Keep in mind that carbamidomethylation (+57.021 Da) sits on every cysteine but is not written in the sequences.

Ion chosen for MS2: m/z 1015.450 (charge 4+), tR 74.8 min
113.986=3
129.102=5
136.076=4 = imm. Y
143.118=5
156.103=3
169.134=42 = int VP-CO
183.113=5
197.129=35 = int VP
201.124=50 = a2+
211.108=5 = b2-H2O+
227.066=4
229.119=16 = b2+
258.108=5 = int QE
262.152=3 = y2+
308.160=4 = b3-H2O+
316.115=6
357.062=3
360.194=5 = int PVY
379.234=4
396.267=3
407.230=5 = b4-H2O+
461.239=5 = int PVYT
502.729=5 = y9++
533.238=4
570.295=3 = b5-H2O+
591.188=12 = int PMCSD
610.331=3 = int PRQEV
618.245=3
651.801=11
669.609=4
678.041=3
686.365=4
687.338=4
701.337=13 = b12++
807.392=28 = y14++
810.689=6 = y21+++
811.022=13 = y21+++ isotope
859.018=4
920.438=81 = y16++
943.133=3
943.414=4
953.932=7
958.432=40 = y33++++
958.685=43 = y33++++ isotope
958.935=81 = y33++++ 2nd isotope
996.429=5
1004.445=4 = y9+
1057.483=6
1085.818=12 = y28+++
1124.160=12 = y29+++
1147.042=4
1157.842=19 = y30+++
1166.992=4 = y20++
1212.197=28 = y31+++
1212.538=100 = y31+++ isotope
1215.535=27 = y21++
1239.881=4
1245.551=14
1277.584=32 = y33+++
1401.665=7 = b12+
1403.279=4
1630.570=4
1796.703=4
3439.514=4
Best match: EVPVYTDSEPRQEVPMCSDPEPRQEVPTCTGPESR
Conf.: 90%
Modifications: only the fixed ones | Calculated mass: 4057.8092 Da | Cleavages seen: 12 of 34 | Source protein: Constitutive coactivator of peroxisome proliferator-activated receptor gamma (FAM120B, Q96EK7) | Location: 364-398 | Species: Homo sapiens

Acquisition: Sample source (organism): Homo sapiens. The protein sample was treated with trypsin for digestion. Fragmentation was carried out by HCD.